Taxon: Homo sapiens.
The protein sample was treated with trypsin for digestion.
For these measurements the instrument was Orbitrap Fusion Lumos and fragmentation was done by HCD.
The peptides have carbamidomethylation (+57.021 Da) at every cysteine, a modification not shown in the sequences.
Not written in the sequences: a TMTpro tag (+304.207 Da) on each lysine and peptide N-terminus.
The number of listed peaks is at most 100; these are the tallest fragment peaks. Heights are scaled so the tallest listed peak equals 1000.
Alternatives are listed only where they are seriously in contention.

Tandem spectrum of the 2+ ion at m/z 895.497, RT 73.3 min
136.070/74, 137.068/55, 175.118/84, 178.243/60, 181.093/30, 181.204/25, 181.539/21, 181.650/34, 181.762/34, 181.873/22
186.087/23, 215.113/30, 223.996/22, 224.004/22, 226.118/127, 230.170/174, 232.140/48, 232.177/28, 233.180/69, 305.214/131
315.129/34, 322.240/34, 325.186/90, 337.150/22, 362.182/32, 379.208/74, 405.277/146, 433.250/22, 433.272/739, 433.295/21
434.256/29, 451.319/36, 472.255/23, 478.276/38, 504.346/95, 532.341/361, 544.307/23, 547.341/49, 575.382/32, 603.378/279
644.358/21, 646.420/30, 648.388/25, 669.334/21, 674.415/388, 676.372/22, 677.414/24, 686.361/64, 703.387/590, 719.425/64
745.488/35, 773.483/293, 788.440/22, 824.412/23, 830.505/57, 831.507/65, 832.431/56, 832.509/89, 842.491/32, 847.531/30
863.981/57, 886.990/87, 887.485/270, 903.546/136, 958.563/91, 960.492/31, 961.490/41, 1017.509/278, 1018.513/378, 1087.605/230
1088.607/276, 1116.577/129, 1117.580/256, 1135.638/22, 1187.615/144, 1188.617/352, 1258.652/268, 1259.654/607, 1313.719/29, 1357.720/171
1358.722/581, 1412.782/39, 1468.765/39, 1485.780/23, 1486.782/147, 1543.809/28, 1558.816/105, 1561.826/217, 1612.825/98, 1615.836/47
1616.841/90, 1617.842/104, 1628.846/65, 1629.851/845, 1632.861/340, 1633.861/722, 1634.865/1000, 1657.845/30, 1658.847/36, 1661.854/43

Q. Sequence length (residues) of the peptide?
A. Length: 14 residues.

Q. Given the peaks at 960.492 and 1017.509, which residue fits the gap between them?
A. The distance between the peaks is 57.017, which fits the residue mass of glycine (G), 57.021.

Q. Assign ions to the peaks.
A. y1 175.118, y2 232.140, y3 379.208, y4 478.276, y6 703.387, y7 832.431, y8 960.492, y9 1017.509, y10 1116.577, y11 1187.615, y12 1258.652, y13 1357.720, b1 433.272, b2 532.341, b3 603.378, b4 674.415, b5 773.483, b6 830.505, b7 958.563, b8 1087.605, y2-NH3 215.113, y3-NH3 362.182, y6-NH3 686.361, a1 405.277, a2 504.346, a3 575.382, a4 646.420, a5 745.488, precursor-NH3++ 886.990, GQE internal 315.129, PQV internal 325.186, PQVF internal 472.255, whole tag 305.214, b8 M+1 1088.607

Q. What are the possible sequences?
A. QVAAVGQEPQVFGR, 0.99

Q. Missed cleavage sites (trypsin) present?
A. Zero missed sites.